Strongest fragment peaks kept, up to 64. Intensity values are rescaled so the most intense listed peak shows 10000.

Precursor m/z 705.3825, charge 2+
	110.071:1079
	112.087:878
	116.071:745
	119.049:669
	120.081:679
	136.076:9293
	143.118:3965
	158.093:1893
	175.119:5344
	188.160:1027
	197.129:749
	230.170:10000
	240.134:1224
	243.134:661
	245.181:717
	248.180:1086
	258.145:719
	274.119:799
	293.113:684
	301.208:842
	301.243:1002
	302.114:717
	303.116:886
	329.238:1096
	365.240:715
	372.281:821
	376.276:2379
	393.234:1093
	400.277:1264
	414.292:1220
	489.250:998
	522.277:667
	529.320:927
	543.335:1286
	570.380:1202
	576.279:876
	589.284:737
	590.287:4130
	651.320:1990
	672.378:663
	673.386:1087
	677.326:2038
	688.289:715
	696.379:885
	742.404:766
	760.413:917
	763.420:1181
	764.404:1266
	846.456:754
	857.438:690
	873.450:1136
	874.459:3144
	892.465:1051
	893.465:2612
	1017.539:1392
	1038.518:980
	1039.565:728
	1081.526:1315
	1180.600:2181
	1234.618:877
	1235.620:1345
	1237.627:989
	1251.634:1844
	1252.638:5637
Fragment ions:
R-NH3 immonium 112.087
F immonium 120.081
y1-NH3 158.093
y1 175.119
cleaved tag 230.170
a1 301.243
b1 329.238
a2 372.281
b2 400.277
b3 529.320
precursor-H2O^2+ 696.379
b5 763.420
y10 1081.526
Best candidate: [+229.1629]-VAEFSLSGSQR
Confidence: 0.99
Modified residues: a TMT 6/10/11-plex tag on the N-terminus | Formula: C58[13C]4H101N16[15N]O20 | Theoretical neutral mass: 1408.7513 Da | Intensity explained: 26% | Bond coverage: 5 of 10 | Precursor neutral mass: 1408.750 Da | Order not fixed by the main ion series: F4-S5, L6-Q10

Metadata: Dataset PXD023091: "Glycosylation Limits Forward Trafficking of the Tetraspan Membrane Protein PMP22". Organism of origin: Homo sapiens. The proteins underwent trypsin digestion. Fragmentation technique: HCD.